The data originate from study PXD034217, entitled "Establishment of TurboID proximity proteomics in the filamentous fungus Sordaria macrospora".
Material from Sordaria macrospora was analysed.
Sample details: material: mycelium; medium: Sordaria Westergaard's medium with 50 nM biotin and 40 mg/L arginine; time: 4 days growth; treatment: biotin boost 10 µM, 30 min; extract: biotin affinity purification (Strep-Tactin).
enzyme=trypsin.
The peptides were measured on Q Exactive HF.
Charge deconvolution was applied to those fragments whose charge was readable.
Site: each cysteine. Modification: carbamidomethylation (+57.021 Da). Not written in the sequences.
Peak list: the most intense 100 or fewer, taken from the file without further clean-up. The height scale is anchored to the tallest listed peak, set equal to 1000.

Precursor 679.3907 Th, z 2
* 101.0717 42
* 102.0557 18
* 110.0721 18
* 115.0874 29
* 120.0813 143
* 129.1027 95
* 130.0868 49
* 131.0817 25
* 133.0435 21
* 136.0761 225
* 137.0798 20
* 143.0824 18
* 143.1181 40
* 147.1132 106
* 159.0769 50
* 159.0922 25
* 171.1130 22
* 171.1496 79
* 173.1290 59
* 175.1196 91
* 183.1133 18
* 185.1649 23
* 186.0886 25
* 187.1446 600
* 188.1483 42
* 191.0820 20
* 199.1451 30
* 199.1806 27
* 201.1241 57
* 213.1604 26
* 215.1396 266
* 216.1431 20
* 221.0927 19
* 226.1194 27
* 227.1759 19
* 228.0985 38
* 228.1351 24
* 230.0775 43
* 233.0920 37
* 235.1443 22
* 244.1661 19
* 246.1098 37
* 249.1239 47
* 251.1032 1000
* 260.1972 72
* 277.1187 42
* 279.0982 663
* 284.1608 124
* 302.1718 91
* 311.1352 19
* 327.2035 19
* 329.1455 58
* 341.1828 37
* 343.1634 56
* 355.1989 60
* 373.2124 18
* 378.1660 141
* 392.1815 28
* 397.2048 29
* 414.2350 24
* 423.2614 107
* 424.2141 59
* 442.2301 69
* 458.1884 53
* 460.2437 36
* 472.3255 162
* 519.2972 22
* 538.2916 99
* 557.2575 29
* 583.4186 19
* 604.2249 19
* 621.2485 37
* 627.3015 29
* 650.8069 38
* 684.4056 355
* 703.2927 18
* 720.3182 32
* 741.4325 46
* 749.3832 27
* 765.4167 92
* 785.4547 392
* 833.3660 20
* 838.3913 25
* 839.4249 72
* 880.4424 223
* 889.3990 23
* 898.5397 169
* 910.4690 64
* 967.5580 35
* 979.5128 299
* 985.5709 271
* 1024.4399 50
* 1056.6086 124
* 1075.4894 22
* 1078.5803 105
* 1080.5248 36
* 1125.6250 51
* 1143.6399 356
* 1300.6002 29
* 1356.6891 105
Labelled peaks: 175.12 -> y1 | 187.14 -> a2 | 188.15 -> a2 iso1 | 215.14 -> b2 | 216.14 -> b2 iso1 | 228.10 -> int(SAS-H2O) | 246.11 -> int(SAS) | 284.16 -> b3-H2O | 302.17 -> b3 | 355.20 -> b4-H2O | 373.21 -> b4 | 442.23 -> b5-H2O | 460.24 -> b5 | 472.33 -> y4 | 684.41 -> y6 | 785.45 -> y7 | 898.54 -> y8 | 967.56 -> y9-H2O | 985.57 -> y9 | 1056.61 -> y10 | 1125.63 -> y11-H2O | 1143.64 -> y11
Putative IDs:
- TLSASITPDALLR [secure, 99%]
Chemical formula: C59H104N16O20; Monoisotopic mass: 1356.7613 Da; Matched intensity: 38%; Bonds covered: 8 of 12; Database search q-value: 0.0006; Protein: FmHP protein (SMACR_07840, A0A8S8ZLP4); Precursor neutral mass: 1356.767 Da; Order not shown by the fragments: T1-L2, P8-D9, A10-L12